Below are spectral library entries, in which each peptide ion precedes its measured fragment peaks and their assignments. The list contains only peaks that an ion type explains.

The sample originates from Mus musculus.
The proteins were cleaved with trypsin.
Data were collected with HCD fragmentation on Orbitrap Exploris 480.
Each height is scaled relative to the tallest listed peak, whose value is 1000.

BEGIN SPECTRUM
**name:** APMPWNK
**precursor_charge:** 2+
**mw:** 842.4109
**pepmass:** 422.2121
# mass	I(rel)	label
129.102	1000	y1-H2O
130.086	259	y1-NH3
141.102	125	a2
147.113	595	y1
169.097	239	b2
244.129	100	y2-NH3
261.155	119	y2
272.649	114	y4++
386.696	217	y6++
447.236	102	y3
544.285	577	y4
675.331	270	y5
END SPECTRUM
Match confidence: 0.99

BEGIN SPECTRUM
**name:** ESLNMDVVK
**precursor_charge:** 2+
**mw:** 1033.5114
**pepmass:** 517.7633
# mass	I(rel)	label
129.102	465	y1-H2O
130.086	380	y1-NH3
147.113	999	y1
189.087	195	a2
199.072	228	b2-H2O
217.082	190	b2
246.181	302	y2
345.249	149	y3
426.199	144	b4-H2O
460.188	124	NMDV internal
460.278	364	y4
557.239	116	b5-H2O
591.317	549	y5
688.336	345	y6-NH3
705.361	1000	y6
818.443	360	y7
905.474	153	y8
END SPECTRUM
Match confidence: 0.99

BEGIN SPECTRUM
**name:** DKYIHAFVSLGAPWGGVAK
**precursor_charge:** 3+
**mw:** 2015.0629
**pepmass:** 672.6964
# mass	I(rel)	label
110.072	109	Imm-H
120.081	312	Imm-F
129.102	281	y1-H2O
136.076	376	Imm-Y
147.113	102	y1
171.114	72	LG internal
201.124	74	y2-NH3
209.104	48	HA internal
218.151	60	y2
226.120	67	b2-H2O
284.142	54	PW internal
329.174	107	b5++
357.701	616	y7++
364.691	96	b6++
431.263	154	y5
438.225	141	b7++
487.757	76	b8++
497.253	73	PWGGV internal
522.273	88	b9-H2O++
531.278	87	b9++
531.776	89	b9++ 13C
616.331	104	b11++
617.343	217	y6
657.336	98	b5
714.394	1000	y7
728.373	120	b6
785.434	133	y8
842.453	640	y9
875.439	138	b7
955.539	118	y10
974.502	120	b8
1042.570	196	y11
1061.546	121	b9
1141.632	60	y12
1231.650	93	b11
1302.681	92	b12
1303.686	92	b12 13C
END SPECTRUM
Match confidence: 0.99